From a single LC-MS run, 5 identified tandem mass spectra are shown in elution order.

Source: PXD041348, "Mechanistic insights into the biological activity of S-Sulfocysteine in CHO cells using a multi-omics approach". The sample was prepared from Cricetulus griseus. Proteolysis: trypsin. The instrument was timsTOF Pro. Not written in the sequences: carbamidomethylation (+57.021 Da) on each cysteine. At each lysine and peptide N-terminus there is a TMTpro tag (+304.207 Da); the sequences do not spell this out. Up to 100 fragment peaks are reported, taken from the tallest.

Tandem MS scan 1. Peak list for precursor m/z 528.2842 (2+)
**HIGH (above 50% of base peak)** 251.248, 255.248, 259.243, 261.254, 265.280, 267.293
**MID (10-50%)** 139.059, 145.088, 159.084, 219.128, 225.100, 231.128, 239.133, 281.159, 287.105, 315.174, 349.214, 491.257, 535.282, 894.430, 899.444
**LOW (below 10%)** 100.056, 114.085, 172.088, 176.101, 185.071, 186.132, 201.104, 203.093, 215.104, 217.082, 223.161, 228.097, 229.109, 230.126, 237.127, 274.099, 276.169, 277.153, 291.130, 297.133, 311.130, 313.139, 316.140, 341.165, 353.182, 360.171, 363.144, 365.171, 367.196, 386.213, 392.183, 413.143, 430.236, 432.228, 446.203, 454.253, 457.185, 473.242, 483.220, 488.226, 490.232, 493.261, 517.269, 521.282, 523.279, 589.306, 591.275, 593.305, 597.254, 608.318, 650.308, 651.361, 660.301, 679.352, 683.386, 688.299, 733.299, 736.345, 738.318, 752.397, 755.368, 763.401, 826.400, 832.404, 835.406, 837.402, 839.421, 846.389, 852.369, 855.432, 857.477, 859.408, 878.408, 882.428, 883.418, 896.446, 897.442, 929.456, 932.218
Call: TDSATTR
Probability correct: 90%
Not ruled out: nothing close
Elemental formula: C36[13C]7H75N11[15N]2O17; Share of listed intensity explained: 6%; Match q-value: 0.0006
Peak annotations: y5 (535.282) | b3 (608.318) | a4 (651.361) | b4 (679.352) | b2 (521.282) | y2 (276.169) | y5-H2O (517.269) | y6 (650.308) | y4-H2O (430.236)

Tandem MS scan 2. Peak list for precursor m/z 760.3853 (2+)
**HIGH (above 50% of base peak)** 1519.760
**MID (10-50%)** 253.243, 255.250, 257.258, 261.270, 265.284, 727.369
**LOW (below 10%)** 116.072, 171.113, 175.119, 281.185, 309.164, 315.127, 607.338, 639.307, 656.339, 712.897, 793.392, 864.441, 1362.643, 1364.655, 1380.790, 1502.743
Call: SQSADAPGPTER
Probability correct: 90%
Not ruled out: nothing close
Elemental formula: C56[13C]7H103N17[15N]2O24; Share of listed intensity explained: 61%; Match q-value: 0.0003
Peak annotations: prec (1519.760) | y7 (727.369) | y1 (175.119) | b5 (793.392) | b6 (864.441) | y6 (656.339) | y6-NH3 (639.307) | b3 (607.338)

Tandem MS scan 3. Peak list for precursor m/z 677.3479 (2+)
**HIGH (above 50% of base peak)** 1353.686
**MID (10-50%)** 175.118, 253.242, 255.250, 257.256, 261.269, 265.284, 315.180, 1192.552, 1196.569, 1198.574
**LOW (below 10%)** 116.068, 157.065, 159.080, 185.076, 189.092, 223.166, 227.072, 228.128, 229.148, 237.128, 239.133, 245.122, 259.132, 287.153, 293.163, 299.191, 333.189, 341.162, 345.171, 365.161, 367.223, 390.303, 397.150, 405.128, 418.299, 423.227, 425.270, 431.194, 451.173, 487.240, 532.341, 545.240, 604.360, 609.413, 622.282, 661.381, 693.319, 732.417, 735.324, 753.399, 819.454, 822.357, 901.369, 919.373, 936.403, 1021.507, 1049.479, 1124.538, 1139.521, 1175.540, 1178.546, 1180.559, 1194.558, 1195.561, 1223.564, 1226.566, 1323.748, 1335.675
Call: LNEASSDASR
Probability correct: 90%
Not ruled out: nothing close
Elemental formula: C48[13C]7H93N15[15N]2O22; Share of listed intensity explained: 31%; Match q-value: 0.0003
Peak annotations: prec (1353.686) | y1 (175.118) | y3-H2O (315.180) | y7 (693.319) | y9 (936.403) | y3 (333.189) | b3 (661.381) | b7 (1021.507) | y8 (822.357) | b4 (732.417) | b2 (532.341) | y4-NH3 (431.194) | y6 (622.282) | y9-NH3 (919.373) | b5 (819.454) | b1 (418.299) | y2-NH3 (245.122) | a1 (390.303)

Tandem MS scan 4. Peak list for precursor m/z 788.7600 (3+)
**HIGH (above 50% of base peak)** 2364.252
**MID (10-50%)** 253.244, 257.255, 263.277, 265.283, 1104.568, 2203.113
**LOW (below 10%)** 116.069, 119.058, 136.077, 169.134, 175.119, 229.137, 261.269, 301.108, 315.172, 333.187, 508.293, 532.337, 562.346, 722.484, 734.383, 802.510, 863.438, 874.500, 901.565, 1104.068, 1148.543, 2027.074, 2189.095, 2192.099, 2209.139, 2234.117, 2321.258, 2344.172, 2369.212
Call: QQLQVISDREEPEVAYR
Probability correct: 90%
Not ruled out: nothing close
Elemental formula: C96[13C]7H167N27[15N]2O34; Share of listed intensity explained: 49%; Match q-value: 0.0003
Peak annotations: prec (2364.252) | immonium Y (136.077) | y1 (175.119) | y6 (734.383) | b15 (2027.074) | y4 (508.293)

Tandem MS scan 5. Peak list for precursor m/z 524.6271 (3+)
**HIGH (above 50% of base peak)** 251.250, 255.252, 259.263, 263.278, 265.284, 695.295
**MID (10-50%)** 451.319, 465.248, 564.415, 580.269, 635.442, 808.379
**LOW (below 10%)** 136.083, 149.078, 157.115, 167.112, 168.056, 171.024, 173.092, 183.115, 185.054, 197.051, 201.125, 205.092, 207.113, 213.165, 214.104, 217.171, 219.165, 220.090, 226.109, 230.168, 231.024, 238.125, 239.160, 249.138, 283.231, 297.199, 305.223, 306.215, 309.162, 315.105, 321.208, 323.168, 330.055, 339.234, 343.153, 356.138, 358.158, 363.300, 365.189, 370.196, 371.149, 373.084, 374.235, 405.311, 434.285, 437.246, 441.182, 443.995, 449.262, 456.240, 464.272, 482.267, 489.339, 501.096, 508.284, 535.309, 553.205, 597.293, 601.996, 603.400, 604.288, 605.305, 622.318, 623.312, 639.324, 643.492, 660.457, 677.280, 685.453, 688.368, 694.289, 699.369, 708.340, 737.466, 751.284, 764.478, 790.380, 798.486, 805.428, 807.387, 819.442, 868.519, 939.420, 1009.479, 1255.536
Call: CDDLEALK
Probability correct: 99%
Not ruled out: nothing close
Elemental formula: C55[13C]14H116N12[15N]4O22S; Share of listed intensity explained: 22%; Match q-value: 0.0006
Peak annotations: b3 (695.295) | b4 (808.379) | y1 (451.319) | b2 (580.269) | b1 (465.248) | y3 (635.442) | y4-NH3++ (374.235) | b3-H2O (677.280) | y1-NH3 (434.285) | y4 (764.478) | int. DLE (358.158) | b4-H2O (790.380) | a1 (437.246)